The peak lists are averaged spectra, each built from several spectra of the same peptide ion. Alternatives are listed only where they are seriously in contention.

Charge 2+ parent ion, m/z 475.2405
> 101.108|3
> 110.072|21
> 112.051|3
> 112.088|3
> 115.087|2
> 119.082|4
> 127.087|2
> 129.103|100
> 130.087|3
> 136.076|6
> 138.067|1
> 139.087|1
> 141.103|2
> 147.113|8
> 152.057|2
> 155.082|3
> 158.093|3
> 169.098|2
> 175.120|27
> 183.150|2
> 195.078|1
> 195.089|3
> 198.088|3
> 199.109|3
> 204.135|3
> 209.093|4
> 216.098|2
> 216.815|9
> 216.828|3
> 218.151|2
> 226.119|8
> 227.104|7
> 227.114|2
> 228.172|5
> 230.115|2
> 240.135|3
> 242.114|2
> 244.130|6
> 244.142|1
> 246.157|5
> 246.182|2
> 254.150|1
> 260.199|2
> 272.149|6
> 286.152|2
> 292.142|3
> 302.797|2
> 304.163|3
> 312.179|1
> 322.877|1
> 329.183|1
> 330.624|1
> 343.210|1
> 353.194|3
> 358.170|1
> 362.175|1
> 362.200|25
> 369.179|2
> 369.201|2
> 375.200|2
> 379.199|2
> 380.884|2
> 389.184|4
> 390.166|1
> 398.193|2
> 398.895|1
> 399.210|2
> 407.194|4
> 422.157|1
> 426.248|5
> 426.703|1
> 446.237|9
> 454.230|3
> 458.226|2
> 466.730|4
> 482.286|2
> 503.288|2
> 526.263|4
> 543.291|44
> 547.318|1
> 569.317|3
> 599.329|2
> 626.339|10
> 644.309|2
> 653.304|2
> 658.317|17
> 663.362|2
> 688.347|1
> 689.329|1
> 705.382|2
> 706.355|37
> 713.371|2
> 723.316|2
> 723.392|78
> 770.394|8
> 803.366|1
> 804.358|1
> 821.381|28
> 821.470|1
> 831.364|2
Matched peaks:
| m/z | ion |
|---|---|
| 175.120 | y1 +R |
| 304.163 | y2 +E |
| 375.200 | y3 +A |
| 446.237 | y4 +A |
| 543.291 | y5 +P |
| 272.149 | y5^2 |
| 706.355 | y6 +Y |
| 821.381 | y7 +D |
| 244.130 | b2 +KD |
| 407.194 | b3 +Y |
| 158.093 | y1-17 |
| 286.152 | y2-18 |
| 358.170 | y3-17 |
| 526.263 | y5-17 |
| 688.347 | y6-18 |
| 689.329 | y6-17 |
| 803.366 | y7-18 |
| 804.358 | y7-17 |
| 226.119 | b2-18 |
| 227.104 | b2-17 |
| 389.184 | b3-18 |
| 390.166 | b3-17 |
| 101.108 | a1 |
| 379.199 | a3 |
| 466.730 | p-17^2 |
| 240.135 | internal-PAA |
| 369.179 | internal-PAAE |
| 112.088 | Imm-R-17 |
| 136.076 | Imm-Y |
Candidates, best first: {"KDYPAAER": 0.99}
Modifications: none; Elemental formula: C41H64N12O14; Monoisotopic mass: 948.4665 Da; Cleavages seen: 7 of 7; Protein: Cellulose synthase operon protein C (bcsC, P37650); Protein positions: 399-406; Species: Escherichia coli; Order not shown by the fragments: none

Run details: The sample was obtained from Escherichia coli. Peptides were fragmented with HCD.